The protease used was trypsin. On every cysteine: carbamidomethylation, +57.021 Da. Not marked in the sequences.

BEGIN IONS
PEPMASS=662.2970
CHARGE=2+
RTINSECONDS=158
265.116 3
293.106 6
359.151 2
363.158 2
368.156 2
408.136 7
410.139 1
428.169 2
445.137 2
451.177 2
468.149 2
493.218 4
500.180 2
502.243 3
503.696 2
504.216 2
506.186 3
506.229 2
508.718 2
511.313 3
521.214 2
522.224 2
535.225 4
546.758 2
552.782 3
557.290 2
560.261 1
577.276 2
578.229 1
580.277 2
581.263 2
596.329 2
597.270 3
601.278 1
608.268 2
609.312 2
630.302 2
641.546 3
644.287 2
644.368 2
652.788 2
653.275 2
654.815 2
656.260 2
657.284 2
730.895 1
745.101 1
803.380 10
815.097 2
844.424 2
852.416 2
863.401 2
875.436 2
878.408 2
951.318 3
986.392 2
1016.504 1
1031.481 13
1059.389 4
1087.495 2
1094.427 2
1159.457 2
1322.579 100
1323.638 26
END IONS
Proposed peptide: YEDLPENCRK
Confidence in the match: 90%
Alternatives: nothing close
Modified residues: only the fixed ones
Chemical formula: C55H86N16O20S
Monoisotopic mass: 1322.5925 Da
Explained intensity: 16%
Bonds covered: 4 of 9
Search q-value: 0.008
Observed mass: 1322.579 Da
Order taken from the database: Y1-E2, P5-E6, N7-K10
Fragment matches: a2 = 265.12 | b2 = 293.11 | b3 = 408.14 | b4 = 521.21 | y4-NH3 = 560.26 | y4 = 577.28 | y6 = 803.38 | y8 = 1031.48 | b9-H2O = 1159.46